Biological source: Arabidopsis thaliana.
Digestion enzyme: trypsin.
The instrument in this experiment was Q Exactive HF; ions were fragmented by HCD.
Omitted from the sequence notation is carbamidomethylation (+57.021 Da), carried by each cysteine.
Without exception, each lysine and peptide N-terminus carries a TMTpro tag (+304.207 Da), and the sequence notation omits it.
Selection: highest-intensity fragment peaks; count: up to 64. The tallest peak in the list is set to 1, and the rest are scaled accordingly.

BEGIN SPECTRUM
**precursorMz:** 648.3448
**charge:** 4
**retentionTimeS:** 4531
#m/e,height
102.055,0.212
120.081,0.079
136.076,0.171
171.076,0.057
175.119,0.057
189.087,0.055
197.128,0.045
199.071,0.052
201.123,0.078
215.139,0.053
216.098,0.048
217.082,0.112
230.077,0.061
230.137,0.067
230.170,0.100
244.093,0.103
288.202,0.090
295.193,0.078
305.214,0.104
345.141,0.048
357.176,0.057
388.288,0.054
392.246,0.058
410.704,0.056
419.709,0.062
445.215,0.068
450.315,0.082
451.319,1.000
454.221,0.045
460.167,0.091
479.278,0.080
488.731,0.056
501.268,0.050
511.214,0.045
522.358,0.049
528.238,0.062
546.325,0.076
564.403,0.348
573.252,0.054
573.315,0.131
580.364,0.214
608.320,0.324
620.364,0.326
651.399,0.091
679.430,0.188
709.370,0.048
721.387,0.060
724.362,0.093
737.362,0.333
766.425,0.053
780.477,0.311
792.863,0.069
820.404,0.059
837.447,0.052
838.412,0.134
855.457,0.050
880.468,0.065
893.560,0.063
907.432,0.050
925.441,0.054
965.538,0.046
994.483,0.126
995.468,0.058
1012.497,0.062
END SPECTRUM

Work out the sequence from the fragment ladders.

Since the precursor at m/z 648.3448 has charge 4+, its neutral mass is 2589.350 Da.

y series (read from the C-terminus; start 19.018, water plus a proton):
y1 451.319: +432.301 = K(+304.21)
y2 564.403: +113.084 = L/I
y3 679.430: +115.027 = D
y4 780.477: +101.047 = T
y5 893.560: +113.083 = L/I
Whole peptide (MH+) minus the last y ion: 1696.80 = an open gap

Starting from a proton (1.007), the b series reads from the N-terminus:
b1 392.246: +391.239 = S with the terminal +304.21
b2 479.278: +87.032 = S
b3 608.320: +129.042 = E
b4 737.362: +129.042 = E
b5 838.412: +101.050 = T
b6 925.441: +87.029 = S

Given the precursor mass, the b ion at 925.441 and the y ion at 893.560 break bonds that are 772.36 apart: an open gap

These steps get as far as SSEETS(772.36 Da)LTDLK, leaving the gaps open. L stands for leucine or isoleucine, which have the same mass.

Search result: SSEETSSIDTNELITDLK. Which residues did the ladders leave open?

SIDTNEL weighs 772.360, for the gap of 772.36.
Peptide mass: 2589.352 Da (calculated).

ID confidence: 99%
Identified fragments: 102.055 is imm E, 171.076 is internal TS-H2O, 189.087 is internal TS, 197.128 is internal IT-H2O, 199.071 is internal SE-H2O, 201.123 is internal SI, 215.139 is internal IT, 216.098 is internal TN, 217.082 is internal SE, 244.093 is internal NE, 305.214 is whole tag, 345.141 is internal TNE, 357.176 is internal NEL, 392.246 is b1, 451.319 is y1, 460.167 is internal DTNE, 479.278 is b2, 564.403 is y2, 608.320 is b3, 679.430 is y3, 709.370 is a4, 737.362 is b4, 780.477 is y4, 820.404 is b5-H2O, 838.412 is b5, 893.560 is y5, 907.432 is b6-H2O, 925.441 is b6